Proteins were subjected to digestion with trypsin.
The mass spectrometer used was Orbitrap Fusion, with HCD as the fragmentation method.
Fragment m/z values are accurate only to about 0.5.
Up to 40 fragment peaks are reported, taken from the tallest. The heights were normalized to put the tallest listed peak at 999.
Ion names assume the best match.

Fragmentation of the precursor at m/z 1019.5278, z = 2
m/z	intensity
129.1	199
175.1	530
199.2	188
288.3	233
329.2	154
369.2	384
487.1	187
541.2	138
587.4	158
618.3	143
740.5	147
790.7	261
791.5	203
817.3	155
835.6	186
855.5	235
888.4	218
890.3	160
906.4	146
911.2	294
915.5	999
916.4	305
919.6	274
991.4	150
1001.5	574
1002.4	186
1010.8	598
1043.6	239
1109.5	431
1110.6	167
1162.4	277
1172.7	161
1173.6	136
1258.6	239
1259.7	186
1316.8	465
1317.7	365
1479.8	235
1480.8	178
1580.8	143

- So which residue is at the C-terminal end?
  Arginine, written R.

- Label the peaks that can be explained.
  {"y1": 175.1, "y2": 288.3, "b3": 329.2, "b5-H2O": 541.2, "y6": 618.3, "y14++": 740.5, "y16++": 855.5, "y9": 915.5, "y9 13C": 916.4, "y17++": 919.6, "prec-H2O++": 1010.8, "y10": 1043.6, "y11": 1172.7, "y11 13C": 1173.6, "y12": 1259.7, "y13": 1316.8, "y13 13C": 1317.7, "y14": 1479.8, "y14 13C": 1480.8, "y15": 1580.8}

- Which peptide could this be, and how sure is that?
  SLQETYGSEKPSLTSAALR - secure, 99%